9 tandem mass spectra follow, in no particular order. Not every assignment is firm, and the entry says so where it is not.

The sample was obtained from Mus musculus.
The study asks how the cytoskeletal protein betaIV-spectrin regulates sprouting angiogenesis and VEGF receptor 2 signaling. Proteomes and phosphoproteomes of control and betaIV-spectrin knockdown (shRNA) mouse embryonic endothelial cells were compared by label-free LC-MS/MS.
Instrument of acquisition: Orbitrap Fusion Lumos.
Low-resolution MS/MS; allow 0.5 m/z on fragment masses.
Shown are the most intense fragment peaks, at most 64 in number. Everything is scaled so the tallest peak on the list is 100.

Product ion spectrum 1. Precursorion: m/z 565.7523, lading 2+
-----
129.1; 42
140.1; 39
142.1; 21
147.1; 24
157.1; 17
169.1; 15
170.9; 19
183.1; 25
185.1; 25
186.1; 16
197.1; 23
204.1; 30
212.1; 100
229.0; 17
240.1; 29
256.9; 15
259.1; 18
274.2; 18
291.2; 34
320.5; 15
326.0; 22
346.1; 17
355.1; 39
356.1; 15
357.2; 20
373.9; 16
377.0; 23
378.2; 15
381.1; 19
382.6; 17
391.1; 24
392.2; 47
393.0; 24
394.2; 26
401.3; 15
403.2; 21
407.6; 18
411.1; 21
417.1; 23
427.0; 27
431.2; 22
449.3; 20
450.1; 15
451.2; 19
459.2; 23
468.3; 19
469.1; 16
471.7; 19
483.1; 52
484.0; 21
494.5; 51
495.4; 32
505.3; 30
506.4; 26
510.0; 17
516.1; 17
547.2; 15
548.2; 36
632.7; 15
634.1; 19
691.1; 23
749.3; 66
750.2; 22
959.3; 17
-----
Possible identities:
#1 TS[+79.9663]LDEITSGK (60%)
#2 T[+79.9663]SLDEITSGK (40%)
Labelled peaks (first sequence):
y1-H2O	129.1
y1	147.1
y2	204.1
y3	291.2
y4	392.2
y5	505.3
y7	749.3
y7+i	750.2

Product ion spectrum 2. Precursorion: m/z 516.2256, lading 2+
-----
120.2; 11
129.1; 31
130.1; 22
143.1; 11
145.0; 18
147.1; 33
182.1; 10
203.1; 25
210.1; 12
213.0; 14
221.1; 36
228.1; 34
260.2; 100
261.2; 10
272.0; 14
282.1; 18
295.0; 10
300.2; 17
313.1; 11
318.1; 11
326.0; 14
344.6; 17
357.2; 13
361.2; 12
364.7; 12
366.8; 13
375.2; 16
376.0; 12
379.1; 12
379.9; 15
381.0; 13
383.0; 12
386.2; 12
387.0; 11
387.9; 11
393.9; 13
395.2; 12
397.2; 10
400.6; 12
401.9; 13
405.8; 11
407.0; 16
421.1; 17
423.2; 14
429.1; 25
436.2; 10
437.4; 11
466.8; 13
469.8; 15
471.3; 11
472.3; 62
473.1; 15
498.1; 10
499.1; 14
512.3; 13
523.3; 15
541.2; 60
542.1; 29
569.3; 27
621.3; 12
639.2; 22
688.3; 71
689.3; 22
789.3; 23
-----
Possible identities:
#1 GSTFS[+79.9663]PDLK (99%)
Labelled peaks:
y1-H2O	129.1
b2	145.0
y1	147.1
b3-H2O	228.1
y2	260.2
y3-H2O	357.2
y3	375.2
y4	472.3
y4+i	473.1
y5-H3PO4	541.2
y5 or b6-H2O	639.2
y6-H3PO4	688.3
y6-H3PO4+i	689.3
y7-H3PO4	789.3

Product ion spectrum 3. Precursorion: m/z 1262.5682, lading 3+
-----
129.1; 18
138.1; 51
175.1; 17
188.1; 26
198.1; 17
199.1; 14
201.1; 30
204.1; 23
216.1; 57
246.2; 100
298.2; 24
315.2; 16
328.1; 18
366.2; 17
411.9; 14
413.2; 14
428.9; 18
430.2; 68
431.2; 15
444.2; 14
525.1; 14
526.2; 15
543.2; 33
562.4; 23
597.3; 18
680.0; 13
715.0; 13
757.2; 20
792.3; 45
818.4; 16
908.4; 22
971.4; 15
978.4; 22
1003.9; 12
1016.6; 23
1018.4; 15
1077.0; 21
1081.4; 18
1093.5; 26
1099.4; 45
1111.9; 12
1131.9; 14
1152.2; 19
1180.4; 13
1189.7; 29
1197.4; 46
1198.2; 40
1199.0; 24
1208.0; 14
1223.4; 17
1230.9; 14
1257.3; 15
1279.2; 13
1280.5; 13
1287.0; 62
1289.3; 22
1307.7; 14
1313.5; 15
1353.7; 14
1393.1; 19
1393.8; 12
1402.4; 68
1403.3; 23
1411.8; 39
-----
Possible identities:
#1 NTVDIVDKPENS[+79.9663]PQRNELETLGYGEDTESNDAR (98%)
Labelled peaks:
y1	175.1
a2	188.1
b2-H2O	198.1
b2	216.1
y2	246.2
b3-NH3	298.2
b3	315.2
b4-NH3	413.2
b4	430.2
b4+i	431.2
b5-NH3	526.2
b5	543.2
y5	562.4
b7	757.2
y7	792.3
b18-H3PO4²⁺	1016.6
y10 or b10-H2O	1093.5
b20-H3PO4²⁺	1131.9
y21²⁺	1197.4
y23-H3PO4²⁺	1289.3
y12	1313.5
y24-H3PO4²⁺	1353.7
y24²⁺ or y25-H3PO4²⁺	1402.4

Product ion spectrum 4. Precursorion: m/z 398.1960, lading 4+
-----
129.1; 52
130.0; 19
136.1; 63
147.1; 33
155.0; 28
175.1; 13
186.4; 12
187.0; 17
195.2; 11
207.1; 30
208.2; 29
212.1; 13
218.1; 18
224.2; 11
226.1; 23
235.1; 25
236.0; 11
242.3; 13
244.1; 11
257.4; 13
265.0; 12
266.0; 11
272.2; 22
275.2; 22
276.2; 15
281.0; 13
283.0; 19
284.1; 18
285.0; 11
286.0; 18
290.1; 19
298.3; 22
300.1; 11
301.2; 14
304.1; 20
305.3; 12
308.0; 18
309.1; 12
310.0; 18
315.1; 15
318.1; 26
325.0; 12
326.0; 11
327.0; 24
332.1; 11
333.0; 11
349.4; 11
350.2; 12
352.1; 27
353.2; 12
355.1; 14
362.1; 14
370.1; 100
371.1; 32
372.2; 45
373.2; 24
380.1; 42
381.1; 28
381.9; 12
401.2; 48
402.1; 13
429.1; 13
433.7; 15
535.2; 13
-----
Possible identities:
#1 KPPS[+79.9663]HPPPHYPGAK (99%)
Labelled peaks:
y1-H2O	129.1
Y immonium	136.1
y1	147.1
y2	218.1
b2	226.1
y3	275.2
y4	372.2
y5	535.2

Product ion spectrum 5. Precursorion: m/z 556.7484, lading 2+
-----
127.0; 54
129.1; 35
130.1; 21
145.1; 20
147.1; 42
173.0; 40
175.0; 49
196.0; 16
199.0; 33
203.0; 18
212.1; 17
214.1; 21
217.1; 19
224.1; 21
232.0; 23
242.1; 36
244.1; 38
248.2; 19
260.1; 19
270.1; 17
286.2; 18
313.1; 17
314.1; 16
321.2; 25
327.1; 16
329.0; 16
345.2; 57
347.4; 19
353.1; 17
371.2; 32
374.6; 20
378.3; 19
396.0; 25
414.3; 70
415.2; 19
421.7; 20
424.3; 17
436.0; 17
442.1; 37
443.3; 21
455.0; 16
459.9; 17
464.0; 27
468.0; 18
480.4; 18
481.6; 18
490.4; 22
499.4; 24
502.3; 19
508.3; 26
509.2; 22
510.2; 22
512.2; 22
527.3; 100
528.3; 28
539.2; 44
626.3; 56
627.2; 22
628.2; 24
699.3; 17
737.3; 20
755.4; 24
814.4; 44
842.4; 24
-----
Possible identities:
#1 DGSEVLS[+79.9663]PTK (99%)
Labelled peaks:
y1-H2O	129.1
a2	145.1
y1	147.1
b2	173.0
a3	232.0
b3-H2O	242.1
y2	248.2
b3	260.1
y3	345.2
b4-H2O	371.2
y4-H3PO4	414.3
y4-H3PO4+i	415.2
y9²⁺	499.4
y4	512.2
y5-H3PO4	527.3
y5-H3PO4+i	528.3
y6-H3PO4	626.3
y6-H3PO4+i	627.2
y7-H3PO4	755.4
y8-H3PO4	842.4

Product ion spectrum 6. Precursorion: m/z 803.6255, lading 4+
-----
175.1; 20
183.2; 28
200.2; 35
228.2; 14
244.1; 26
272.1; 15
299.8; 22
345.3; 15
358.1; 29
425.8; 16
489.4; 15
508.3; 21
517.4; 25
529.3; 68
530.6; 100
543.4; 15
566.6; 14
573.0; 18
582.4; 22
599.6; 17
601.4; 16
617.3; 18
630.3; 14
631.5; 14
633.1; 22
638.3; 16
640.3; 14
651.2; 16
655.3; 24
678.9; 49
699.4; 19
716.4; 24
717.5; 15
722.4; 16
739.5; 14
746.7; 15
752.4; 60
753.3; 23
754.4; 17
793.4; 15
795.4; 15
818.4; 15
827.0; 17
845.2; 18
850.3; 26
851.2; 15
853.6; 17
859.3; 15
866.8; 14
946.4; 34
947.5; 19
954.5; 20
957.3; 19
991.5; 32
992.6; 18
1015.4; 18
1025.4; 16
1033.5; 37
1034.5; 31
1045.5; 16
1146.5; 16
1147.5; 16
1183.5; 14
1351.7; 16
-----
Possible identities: not identified

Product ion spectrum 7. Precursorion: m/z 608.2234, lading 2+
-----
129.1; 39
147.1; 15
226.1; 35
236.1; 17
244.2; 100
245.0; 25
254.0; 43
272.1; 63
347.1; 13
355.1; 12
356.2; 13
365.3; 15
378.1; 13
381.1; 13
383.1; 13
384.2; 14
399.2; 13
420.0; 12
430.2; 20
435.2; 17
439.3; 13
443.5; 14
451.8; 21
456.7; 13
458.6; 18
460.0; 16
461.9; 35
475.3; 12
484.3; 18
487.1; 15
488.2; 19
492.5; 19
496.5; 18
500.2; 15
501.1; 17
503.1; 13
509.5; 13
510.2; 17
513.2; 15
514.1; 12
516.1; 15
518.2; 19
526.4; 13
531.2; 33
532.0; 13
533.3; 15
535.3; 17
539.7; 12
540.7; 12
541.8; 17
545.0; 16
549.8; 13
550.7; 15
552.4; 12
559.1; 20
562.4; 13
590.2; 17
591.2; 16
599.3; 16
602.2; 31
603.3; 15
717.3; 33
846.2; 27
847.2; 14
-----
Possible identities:
#1 S[+79.9663]SDEDATGEPK (50%)
#2 SS[+79.9663]DEDATGEPK (45%)
Labelled peaks (first sequence):
y1-H2O	129.1
y1	147.1
y2-H2O	226.1
y2	244.2
b3-H3PO4	272.1
y3-NH3	356.2
y4	430.2
y5-H2O	513.2
b5-H3PO4	516.1
y5	531.2
precursor-H2O²⁺	599.3
y6	602.2
y6+i	603.3
y7	717.3
y8	846.2
y8+i	847.2

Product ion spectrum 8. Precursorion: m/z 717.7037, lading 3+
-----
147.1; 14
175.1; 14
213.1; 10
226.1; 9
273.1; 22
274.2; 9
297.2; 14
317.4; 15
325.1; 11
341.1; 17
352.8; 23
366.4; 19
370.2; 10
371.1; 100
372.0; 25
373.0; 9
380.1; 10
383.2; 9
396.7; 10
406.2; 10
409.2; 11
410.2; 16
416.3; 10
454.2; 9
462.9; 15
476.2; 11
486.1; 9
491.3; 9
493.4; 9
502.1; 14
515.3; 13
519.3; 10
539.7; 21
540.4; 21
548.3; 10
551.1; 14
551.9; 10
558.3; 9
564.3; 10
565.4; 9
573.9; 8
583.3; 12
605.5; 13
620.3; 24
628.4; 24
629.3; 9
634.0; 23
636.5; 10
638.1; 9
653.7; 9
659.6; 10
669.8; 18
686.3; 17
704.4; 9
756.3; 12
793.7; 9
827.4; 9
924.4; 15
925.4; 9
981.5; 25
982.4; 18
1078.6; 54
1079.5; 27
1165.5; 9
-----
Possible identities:
#1 SS[+79.9663]PAPNPALASPGPAQLQLVR (75%)
#2 S[+79.9663]SPAPNPALASPGPAQLQLVR (25%)
Labelled peaks (first sequence):
y1	175.1
b4-H3PO4	325.1
y3-NH3	370.2
y8²⁺	462.9
y9²⁺	491.3
b5-H2O	502.1
y4	515.3
y10²⁺	539.7
y11²⁺	583.3
y5	628.4
y5+i	629.3
b6	634.0
y6	756.3
y7	827.4
y8	924.4
y8+i	925.4
y9	981.5
y9+i	982.4
y10	1078.6
y10+i	1079.5
y11	1165.5

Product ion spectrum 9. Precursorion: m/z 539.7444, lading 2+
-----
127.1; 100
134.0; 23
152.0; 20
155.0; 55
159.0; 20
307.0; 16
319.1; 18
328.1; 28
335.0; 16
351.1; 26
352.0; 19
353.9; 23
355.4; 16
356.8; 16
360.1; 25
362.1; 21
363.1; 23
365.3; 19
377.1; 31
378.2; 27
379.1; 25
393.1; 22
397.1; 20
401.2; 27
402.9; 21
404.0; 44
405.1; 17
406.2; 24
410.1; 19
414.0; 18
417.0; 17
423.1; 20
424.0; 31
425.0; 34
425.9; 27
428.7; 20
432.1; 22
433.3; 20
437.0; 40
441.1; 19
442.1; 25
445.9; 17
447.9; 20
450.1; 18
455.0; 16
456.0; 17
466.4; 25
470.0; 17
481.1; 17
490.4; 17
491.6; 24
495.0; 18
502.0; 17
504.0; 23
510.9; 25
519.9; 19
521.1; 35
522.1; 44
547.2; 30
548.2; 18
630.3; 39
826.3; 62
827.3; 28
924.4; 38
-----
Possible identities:
#1 GPPVT[+79.9663]PSSEK (95%)
Labelled peaks:
a2	127.1
b2	155.0
b4	351.1
y3	363.1
y4	450.1
y5	547.2
y6-H3PO4	630.3
y8-H3PO4	826.3
y7	827.3
y8	924.4